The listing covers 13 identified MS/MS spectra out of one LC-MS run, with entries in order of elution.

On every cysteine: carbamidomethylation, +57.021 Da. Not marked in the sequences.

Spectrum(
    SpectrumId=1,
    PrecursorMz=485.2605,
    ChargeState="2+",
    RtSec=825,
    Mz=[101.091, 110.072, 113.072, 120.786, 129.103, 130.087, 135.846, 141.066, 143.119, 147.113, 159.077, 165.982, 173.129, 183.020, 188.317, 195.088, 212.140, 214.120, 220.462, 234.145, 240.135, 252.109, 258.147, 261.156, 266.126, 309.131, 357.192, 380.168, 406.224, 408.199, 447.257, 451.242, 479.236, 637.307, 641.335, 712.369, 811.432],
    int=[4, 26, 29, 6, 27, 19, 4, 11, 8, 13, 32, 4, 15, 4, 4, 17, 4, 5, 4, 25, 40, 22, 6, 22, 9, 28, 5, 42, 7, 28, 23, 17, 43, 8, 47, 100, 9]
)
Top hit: GTVAGHNVSK
Match confidence: high, 99%
Modifications: none | Theoretical neutral mass: 968.5039 Da | Backbone bonds with an ion: 7 of 9 | Measured neutral mass: 968.506 Da
Labelled peaks: 110.072 = immonium H, 129.103 = y1-H2O, 130.087 = y1-NH3, 141.066 = b2-H2O, 147.113 = y1, 159.077 = b2, 195.088 = internal GH, 214.120 = internal NV, 234.145 = y2, 240.135 = b3-H2O, 252.109 = internal HN, 258.147 = b3, 266.126 = internal AGH, 309.131 = internal GHN, 380.168 = internal AGHN, 406.224 = y8++, 408.199 = internal GHNV, 447.257 = y4, 637.307 = b7, 641.335 = y6, 712.369 = y7, 811.432 = y8

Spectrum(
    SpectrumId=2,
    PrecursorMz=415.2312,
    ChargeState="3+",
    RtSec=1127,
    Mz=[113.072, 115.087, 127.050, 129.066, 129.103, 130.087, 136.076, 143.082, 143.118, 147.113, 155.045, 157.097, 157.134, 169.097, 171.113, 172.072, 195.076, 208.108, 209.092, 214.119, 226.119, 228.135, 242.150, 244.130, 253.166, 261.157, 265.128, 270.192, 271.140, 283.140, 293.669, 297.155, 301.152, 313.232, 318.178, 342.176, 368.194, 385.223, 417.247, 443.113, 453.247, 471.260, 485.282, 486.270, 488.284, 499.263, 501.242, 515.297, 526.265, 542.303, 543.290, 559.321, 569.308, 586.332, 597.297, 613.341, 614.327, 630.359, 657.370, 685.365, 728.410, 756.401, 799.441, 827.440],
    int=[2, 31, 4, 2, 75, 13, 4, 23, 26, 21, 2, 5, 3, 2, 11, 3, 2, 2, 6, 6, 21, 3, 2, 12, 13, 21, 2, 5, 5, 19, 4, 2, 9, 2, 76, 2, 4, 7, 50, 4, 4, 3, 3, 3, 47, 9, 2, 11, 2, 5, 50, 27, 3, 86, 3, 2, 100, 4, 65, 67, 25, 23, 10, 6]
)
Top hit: IRDTGAAAAVGNK
Match confidence: high, 99%
Modifications: none | Theoretical neutral mass: 1242.6680 Da | Backbone bonds with an ion: 11 of 12 | Measured neutral mass: 1242.672 Da
Labelled peaks: 115.087 = internal AA-CO, 129.066 = internal GA, 129.103 = y1-H2O, 130.087 = y1-NH3, 143.082 = internal AA, 143.118 = internal AV-CO, 147.113 = y1, 157.097 = internal VG, 171.113 = internal AV, 172.072 = internal GN, 214.119 = internal AAA, 228.135 = internal AVG, 242.150 = internal AAV, 244.130 = y2-NH3, 253.166 = b2-NH3, 261.157 = y2, 270.192 = b2, 271.140 = internal VGN, 301.152 = y3-NH3, 318.178 = y3, 342.176 = internal AVGN, 368.194 = b3-NH3, 385.223 = b3, 417.247 = y4, 471.260 = y5-NH3, 486.270 = b4, 488.284 = y5, 515.297 = a5, 526.265 = b5-NH3, 543.290 = b5, 559.321 = y6, 586.332 = a6, 597.297 = b6-NH3, 614.327 = b6, 630.359 = y7, 657.370 = a7, 685.365 = b7, 728.410 = a8, 756.401 = b8, 799.441 = a9, 827.440 = b9

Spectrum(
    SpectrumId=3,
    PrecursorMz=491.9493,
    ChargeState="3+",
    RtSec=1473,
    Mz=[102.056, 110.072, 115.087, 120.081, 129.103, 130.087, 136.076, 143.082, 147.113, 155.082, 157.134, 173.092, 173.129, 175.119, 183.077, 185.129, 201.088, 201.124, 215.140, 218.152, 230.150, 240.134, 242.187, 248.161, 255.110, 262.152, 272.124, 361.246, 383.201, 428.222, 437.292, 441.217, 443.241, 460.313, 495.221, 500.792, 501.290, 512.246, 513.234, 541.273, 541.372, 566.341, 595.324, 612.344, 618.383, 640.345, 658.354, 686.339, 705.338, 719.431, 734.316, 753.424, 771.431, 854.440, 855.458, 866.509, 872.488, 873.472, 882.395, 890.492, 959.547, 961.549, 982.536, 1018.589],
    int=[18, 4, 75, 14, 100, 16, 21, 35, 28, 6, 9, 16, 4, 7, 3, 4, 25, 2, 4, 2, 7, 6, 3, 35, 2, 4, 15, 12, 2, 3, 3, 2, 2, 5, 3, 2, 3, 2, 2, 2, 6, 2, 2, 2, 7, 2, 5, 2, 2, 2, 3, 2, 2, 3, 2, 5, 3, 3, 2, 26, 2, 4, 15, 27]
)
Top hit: AAEAIKGNTGTVITK
Match confidence: high, 99%
Modifications: none | Theoretical neutral mass: 1472.8199 Da | Backbone bonds with an ion: 11 of 14 | Measured neutral mass: 1472.826 Da
Labelled peaks: 102.056 = immonium E, 115.087 = a2, 129.103 = y1-H2O, 130.087 = y1-NH3, 143.082 = b2, 147.113 = y1, 157.134 = internal AI-CO, 173.092 = internal AE-CO, 173.129 = internal TV-CO, 183.077 = internal AE-H2O, 185.129 = internal AI, 201.088 = internal AE, 201.124 = internal TV, 215.140 = internal IT, 230.150 = y2-H2O, 242.187 = internal IK, 248.161 = y2, 272.124 = b3, 361.246 = y3, 460.313 = y4, 500.792 = y10-H2O++, 501.290 = y10-NH3++, 566.341 = y11++, 618.383 = y6, 719.431 = y7, 872.488 = y9-H2O, 873.472 = y9-NH3, 890.492 = y9, 1018.589 = y10

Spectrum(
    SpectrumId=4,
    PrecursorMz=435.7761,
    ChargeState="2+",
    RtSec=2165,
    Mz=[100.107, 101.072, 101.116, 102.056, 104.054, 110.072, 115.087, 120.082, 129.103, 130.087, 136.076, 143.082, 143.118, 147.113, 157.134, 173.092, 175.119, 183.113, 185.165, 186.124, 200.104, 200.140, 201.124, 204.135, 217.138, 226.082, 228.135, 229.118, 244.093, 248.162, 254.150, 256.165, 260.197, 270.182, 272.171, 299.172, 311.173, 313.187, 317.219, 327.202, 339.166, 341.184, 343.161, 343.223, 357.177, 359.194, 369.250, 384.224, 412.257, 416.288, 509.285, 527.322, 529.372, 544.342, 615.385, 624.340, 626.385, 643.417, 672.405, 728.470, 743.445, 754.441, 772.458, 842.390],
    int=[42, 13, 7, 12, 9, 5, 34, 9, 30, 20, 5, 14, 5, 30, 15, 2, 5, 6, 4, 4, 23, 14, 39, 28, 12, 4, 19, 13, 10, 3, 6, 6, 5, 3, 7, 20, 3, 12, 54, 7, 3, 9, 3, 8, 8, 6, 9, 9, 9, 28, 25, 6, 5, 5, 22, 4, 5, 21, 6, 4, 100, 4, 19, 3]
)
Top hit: AALAQVIGK
Match confidence: high, 99%
Modifications: none | Theoretical neutral mass: 869.5335 Da | Backbone bonds with an ion: 7 of 8 | Measured neutral mass: 869.538 Da
Labelled peaks: 101.072 = immonium Q, 115.087 = a2, 129.103 = y1-H2O, 130.087 = y1-NH3, 143.082 = b2, 147.113 = y1, 186.124 = y2-H2O, 204.135 = y2, 256.165 = b3, 270.182 = internal VIG, 299.172 = internal AQV, 313.187 = internal LAQ, 317.219 = y3, 327.202 = b4, 384.224 = internal ALAQ, 412.257 = internal LAQV, 416.288 = y4, 527.322 = y5-NH3, 544.342 = y5, 615.385 = y6, 728.470 = y7
Further peaks fit a co-eluting peptide: VENLVGIK/2 at m/z 436.27, with 229.118 = b2, 260.197 = y2, 343.161 = b3, 529.372 = y5, 643.417 = y6, 772.458 = y7

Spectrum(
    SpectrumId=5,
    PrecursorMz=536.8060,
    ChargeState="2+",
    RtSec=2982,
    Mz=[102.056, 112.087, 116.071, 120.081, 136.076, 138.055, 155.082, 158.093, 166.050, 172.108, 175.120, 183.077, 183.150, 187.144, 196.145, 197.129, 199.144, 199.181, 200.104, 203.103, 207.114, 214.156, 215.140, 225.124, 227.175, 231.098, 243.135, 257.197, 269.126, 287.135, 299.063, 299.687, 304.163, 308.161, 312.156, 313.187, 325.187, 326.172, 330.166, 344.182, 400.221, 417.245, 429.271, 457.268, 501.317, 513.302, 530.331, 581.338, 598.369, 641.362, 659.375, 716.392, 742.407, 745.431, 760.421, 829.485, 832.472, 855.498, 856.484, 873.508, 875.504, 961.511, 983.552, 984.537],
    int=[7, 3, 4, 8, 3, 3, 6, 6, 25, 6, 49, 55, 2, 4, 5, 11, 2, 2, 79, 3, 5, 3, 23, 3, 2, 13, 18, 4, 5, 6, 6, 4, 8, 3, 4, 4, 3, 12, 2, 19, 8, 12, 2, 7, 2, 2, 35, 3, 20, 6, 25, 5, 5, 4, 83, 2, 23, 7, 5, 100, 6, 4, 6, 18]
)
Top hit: AQLTELLER
Match confidence: high, 99%
Modifications: none | Theoretical neutral mass: 1071.5924 Da | Backbone bonds with an ion: 7 of 8 | Measured neutral mass: 1071.597 Da
Labelled peaks: 102.056 = immonium E, 112.087 = immonium R-NH3, 158.093 = y1-NH3, 172.108 = a2, 175.120 = y1, 183.077 = b2-NH3, 187.144 = internal LT-CO, 197.129 = internal LT-H2O, 199.181 = internal LL-CO, 200.104 = b2, 203.103 = internal TE-CO, 215.140 = internal LT, 227.175 = internal LL, 231.098 = internal TE, 287.135 = y2-NH3, 304.163 = y2, 313.187 = b3, 326.172 = internal LTE-H2O, 344.182 = internal LTE, 400.221 = y3-NH3, 417.245 = y3, 457.268 = internal LTEL, 513.302 = y4-NH3, 530.331 = y4, 641.362 = y5-H2O, 659.375 = y5, 742.407 = y6-H2O, 760.421 = y6, 855.498 = y7-H2O, 856.484 = y7-NH3, 873.508 = y7, 983.552 = y8-H2O, 984.537 = y8-NH3
Further peaks fit a co-eluting peptide: LESFPLNVR/2 at m/z 537.80, with 243.135 = b2, 330.166 = b3, 501.317 = y4, 598.369 = y5, 832.472 = y7, 961.511 = y8

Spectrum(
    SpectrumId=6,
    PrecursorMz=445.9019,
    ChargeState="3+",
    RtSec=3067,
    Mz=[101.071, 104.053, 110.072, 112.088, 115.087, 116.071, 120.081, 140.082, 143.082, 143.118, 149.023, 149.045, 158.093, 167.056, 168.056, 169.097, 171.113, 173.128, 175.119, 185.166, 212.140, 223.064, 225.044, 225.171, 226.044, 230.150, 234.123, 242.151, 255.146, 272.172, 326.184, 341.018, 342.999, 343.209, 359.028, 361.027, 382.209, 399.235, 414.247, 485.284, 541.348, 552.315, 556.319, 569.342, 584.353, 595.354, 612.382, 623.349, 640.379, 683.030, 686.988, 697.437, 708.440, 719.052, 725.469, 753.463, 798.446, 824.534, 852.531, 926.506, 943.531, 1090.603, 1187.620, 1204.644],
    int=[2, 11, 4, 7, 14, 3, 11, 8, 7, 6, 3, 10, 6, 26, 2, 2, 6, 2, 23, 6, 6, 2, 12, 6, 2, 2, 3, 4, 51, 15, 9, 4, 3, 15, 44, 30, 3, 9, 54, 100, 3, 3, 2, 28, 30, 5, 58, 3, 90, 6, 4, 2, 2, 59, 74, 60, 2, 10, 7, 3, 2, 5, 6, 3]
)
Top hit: MNFQEILERR
Match confidence: fairly high, 90%
Modifications: none | Theoretical neutral mass: 1334.6765 Da | Backbone bonds with an ion: 4 of 9 | Measured neutral mass: 1334.684 Da
Labelled peaks: 101.071 = immonium Q, 104.053 = immonium M, 112.088 = immonium R-NH3, 120.081 = immonium F, 158.093 = y1-NH3, 175.119 = y1, 399.235 = y6-H2O++, 556.319 = y4-NH3, 798.446 = y6-NH3, 926.506 = y7-NH3, 943.531 = y7, 1090.603 = y8, 1187.620 = y9-NH3, 1204.644 = y9
Further peaks fit a co-eluting peptide: RLELGALVAAAPR/3 at m/z 446.28, with 272.172 = y2, 343.209 = y3, 414.247 = y4, 485.284 = y5, 569.342 = b5, 584.353 = y6, 640.379 = b6, 697.437 = y7, 753.463 = b7, 852.531 = b8

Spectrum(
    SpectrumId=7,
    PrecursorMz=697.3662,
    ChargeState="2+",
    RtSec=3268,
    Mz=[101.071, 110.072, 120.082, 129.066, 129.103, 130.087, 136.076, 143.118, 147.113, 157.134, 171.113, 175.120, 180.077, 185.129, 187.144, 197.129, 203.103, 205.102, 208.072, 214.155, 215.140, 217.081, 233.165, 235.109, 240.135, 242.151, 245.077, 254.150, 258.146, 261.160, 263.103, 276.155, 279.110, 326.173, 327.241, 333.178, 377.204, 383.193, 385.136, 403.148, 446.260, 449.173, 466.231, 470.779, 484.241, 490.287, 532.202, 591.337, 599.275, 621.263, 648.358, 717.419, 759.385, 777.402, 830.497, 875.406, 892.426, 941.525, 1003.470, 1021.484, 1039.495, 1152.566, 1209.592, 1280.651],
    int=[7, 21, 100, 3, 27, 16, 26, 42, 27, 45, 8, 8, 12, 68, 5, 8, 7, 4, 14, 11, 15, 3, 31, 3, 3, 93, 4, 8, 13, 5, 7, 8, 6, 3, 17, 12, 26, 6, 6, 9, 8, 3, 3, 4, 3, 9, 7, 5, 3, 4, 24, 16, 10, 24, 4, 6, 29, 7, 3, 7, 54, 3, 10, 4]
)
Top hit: IAGIFDEGTLTEK
Match confidence: high, 99%
Modifications: none | Theoretical neutral mass: 1392.7137 Da | Backbone bonds with an ion: 12 of 12 | Measured neutral mass: 1392.718 Da
Labelled peaks: 101.071 = internal AG-CO, 120.082 = immonium F, 129.066 = internal AG, 129.103 = y1-H2O, 130.087 = y1-NH3, 143.118 = internal GI-CO, 147.113 = y1, 157.134 = a2, 171.113 = internal GI, 185.129 = b2, 187.144 = internal TL-CO, 197.129 = internal TL-H2O, 214.155 = a3, 215.140 = internal TL, 217.081 = internal DE-CO, 233.165 = internal IF-CO, 235.109 = internal FD-CO, 242.151 = b3, 245.077 = internal DE, 258.146 = y2-H2O, 261.160 = internal IF, 263.103 = internal FD, 276.155 = y2, 377.204 = y3, 403.148 = internal DEGT, 490.287 = y4, 591.337 = y5, 648.358 = y6, 759.385 = y7-H2O, 777.402 = y7, 875.406 = y8-NH3, 892.426 = y8, 1021.484 = y9-H2O, 1039.495 = y9, 1152.566 = y10, 1209.592 = y11, 1280.651 = y12

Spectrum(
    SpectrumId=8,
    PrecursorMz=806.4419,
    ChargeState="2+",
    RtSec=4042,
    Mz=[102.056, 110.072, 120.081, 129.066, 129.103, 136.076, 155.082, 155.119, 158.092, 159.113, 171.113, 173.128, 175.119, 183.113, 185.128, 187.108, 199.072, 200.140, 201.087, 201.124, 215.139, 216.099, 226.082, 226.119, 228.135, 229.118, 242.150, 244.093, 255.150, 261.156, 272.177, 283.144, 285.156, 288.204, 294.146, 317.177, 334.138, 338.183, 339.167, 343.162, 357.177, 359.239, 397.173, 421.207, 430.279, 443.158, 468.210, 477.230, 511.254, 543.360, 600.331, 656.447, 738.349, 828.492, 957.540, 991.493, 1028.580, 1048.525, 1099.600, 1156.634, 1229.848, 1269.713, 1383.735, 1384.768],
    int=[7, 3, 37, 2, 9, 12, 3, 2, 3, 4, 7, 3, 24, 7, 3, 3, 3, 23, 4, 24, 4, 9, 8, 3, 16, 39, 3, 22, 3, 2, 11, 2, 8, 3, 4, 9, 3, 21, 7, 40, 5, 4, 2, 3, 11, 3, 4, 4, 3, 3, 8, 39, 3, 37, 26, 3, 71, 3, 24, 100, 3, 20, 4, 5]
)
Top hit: VENLGAAEGDLLAAIR
Match confidence: high, 99%
Modifications: none | Theoretical neutral mass: 1610.8628 Da | Backbone bonds with an ion: 13 of 15 | Measured neutral mass: 1610.869 Da
Labelled peaks: 102.056 = immonium E, 129.066 = internal GA, 158.092 = y1-NH3, 171.113 = internal LG, 175.119 = y1, 185.128 = internal LA, 200.140 = internal NL-CO, 201.087 = internal AE, 201.124 = a2, 216.099 = internal EN-CO, 226.082 = internal EN-H2O, 228.135 = internal NL, 229.118 = b2, 242.150 = internal LGA, 244.093 = internal EN, 285.156 = internal NLG, 288.204 = y2, 339.167 = internal ENL-H2O, 343.162 = b3, 357.177 = internal ENL, 359.239 = y3, 430.279 = y4, 543.360 = y5, 656.447 = y6, 828.492 = y8, 957.540 = y9, 1028.580 = y10, 1099.600 = y11, 1156.634 = y12, 1269.713 = y13

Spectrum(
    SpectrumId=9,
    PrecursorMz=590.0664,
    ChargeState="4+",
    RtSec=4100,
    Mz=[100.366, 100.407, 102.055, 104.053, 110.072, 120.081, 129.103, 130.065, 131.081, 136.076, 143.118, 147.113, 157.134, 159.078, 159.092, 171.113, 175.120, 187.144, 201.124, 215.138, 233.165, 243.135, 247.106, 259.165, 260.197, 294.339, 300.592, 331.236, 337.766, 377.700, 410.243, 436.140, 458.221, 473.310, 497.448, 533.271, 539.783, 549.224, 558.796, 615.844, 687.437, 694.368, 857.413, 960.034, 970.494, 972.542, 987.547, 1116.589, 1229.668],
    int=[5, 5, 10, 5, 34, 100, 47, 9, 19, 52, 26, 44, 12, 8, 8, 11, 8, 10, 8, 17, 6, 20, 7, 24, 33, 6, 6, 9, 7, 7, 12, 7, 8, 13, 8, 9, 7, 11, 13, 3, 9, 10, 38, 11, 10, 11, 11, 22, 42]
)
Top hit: IEGHSYLGISALEEEIRAELK
Match confidence: fairly high, 90%
Modifications: none | Theoretical neutral mass: 2356.2274 Da | Backbone bonds with an ion: 8 of 20 | Measured neutral mass: 2356.236 Da
Labelled peaks: 102.055 = immonium E, 110.072 = immonium H, 129.103 = y1-H2O, 131.081 = internal SA-CO, 136.076 = immonium Y, 143.118 = internal LG-CO, 147.113 = y1, 159.078 = internal SA, 171.113 = internal LG, 201.124 = internal IS, 215.138 = a2, 243.135 = b2, 260.197 = y2, 558.796 = y9++, 694.368 = y12++, 857.413 = b8, 970.494 = b9, 987.547 = y8, 1116.589 = y9, 1229.668 = y10

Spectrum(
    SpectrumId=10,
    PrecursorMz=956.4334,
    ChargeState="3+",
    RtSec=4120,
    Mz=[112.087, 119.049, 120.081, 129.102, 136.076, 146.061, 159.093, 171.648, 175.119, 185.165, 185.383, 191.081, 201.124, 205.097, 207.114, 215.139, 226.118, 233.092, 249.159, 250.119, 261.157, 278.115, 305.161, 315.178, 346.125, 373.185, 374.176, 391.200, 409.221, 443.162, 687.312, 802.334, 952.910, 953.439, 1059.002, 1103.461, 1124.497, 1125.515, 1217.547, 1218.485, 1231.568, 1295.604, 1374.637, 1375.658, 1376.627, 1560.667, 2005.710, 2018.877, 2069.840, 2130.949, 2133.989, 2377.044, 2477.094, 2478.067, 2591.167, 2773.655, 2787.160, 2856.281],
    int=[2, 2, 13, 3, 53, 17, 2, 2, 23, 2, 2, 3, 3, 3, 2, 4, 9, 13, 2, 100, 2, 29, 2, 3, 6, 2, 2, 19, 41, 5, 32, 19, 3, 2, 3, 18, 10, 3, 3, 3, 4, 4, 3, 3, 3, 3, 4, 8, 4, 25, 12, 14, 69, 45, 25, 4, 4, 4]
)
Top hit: NYITEDLNSWTGRVDSVDDYDSFR
Match confidence: fairly high, 90%
Modifications: none | Theoretical neutral mass: 2866.2682 Da | Backbone bonds with an ion: 10 of 23 | Measured neutral mass: 2866.278 Da
Labelled peaks: 112.087 = immonium R-NH3, 120.081 = immonium F, 136.076 = immonium Y, 159.093 = immonium W, 175.119 = y1, 215.139 = internal IT, 250.119 = a2, 278.115 = b2, 305.161 = y2-NH3, 315.178 = internal TGR, 346.125 = internal TED, 373.185 = b3-H2O, 374.176 = b3-NH3, 391.200 = b3, 409.221 = y3, 687.312 = y5, 802.334 = y6, 952.910 = y16++, 1103.461 = y9, 1218.485 = y10, 1295.604 = y22++, 1376.627 = b12-H2O, 2018.877 = y17, 2477.094 = y21

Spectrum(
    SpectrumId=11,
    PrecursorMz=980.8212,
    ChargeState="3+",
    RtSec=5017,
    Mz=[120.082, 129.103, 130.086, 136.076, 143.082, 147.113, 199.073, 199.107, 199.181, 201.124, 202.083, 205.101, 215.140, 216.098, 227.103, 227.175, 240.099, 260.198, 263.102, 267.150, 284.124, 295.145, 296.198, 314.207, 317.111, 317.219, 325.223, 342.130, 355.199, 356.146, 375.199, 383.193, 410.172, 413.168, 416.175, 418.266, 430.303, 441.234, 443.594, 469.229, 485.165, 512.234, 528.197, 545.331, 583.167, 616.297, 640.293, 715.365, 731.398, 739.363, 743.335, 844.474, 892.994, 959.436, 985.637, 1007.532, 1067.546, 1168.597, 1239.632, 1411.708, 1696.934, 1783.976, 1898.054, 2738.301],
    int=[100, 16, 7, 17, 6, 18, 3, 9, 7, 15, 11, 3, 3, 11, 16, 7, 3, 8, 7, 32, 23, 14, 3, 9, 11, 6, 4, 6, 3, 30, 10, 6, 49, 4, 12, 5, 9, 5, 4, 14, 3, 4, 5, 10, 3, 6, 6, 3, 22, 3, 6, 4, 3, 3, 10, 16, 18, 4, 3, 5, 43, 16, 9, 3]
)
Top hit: FFDLPEEIFVEYTAATPVKGFNYDK
Match confidence: fairly high, 90%
Modifications: none | Theoretical neutral mass: 2939.4269 Da | Backbone bonds with an ion: 8 of 24 | Measured neutral mass: 2939.442 Da
Labelled peaks: 120.082 = immonium F, 129.103 = y1-H2O, 130.086 = y1-NH3, 136.076 = immonium Y, 147.113 = y1, 267.150 = a2, 295.145 = b2, 325.223 = internal PVK, 356.146 = internal PEE, 410.172 = b3, 469.229 = internal LPEE, 616.297 = internal PEEIF, 715.365 = internal PEEIFV, 743.335 = y6, 1067.546 = y9, 1168.597 = y10, 1239.632 = y11, 1411.708 = y13
Further peaks fit a co-eluting peptide: NTGNDDLSIILSPEDADALKNVLLTGLK/3 at m/z 980.53, with 216.098 = b2, 260.198 = y2, 317.219 = y3, 418.266 = y4, 985.637 = y9, 1783.976 = y17

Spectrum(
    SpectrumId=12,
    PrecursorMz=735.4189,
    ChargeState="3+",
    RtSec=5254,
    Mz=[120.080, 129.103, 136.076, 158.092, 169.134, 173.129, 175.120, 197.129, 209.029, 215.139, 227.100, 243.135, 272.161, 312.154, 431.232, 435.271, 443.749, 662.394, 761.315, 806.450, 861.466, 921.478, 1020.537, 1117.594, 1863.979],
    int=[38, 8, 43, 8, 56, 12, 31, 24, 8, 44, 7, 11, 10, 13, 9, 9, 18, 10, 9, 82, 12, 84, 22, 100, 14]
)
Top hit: ELIYAITGLLPVDSGNIFLR
Match confidence: fairly high, 90%
Modifications: none | Theoretical neutral mass: 2203.2253 Da | Backbone bonds with an ion: 9 of 19 | Measured neutral mass: 2203.235 Da
Labelled peaks: 120.080 = immonium F, 136.076 = immonium Y, 158.092 = y1-NH3, 169.134 = internal PV-CO, 175.120 = y1, 197.129 = internal PV, 215.139 = a2, 243.135 = b2, 272.161 = internal ITG, 312.154 = internal PVD, 435.271 = y3, 662.394 = y5, 806.450 = y7, 861.466 = b8, 921.478 = y8, 1020.537 = y9, 1117.594 = y10

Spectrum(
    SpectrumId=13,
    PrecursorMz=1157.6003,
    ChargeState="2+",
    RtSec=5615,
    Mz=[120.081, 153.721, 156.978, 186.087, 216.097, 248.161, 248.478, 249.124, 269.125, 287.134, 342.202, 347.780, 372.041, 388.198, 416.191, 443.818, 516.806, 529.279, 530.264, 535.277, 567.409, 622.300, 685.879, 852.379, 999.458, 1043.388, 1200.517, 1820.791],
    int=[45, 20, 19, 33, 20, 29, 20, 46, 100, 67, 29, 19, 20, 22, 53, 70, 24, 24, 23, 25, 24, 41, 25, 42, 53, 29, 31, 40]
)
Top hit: ANTFLLLDILNSFETSSAETK
Match confidence: fairly high, 90%
Modifications: none | Theoretical neutral mass: 2313.1740 Da | Backbone bonds with an ion: 8 of 20 | Measured neutral mass: 2313.186 Da
Labelled peaks: 120.081 = immonium F, 186.087 = b2, 216.097 = internal NT, 248.161 = y2, 249.124 = internal TF, 269.125 = b3-H2O, 287.134 = b3, 342.202 = internal LLD, 416.191 = b4-H2O, 529.279 = b5-H2O, 530.264 = b5-NH3, 535.277 = y5, 622.300 = y6, 852.379 = y8, 999.458 = y9, 1200.517 = y11

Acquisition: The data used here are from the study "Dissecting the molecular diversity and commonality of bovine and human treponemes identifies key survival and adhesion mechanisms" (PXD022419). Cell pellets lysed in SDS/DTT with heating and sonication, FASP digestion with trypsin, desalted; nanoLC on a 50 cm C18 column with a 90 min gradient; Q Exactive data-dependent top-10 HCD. The sample: material: cell pellet. The proteins had been digested by trypsin. The mass spectrometer used for acquisition was Q Exactive.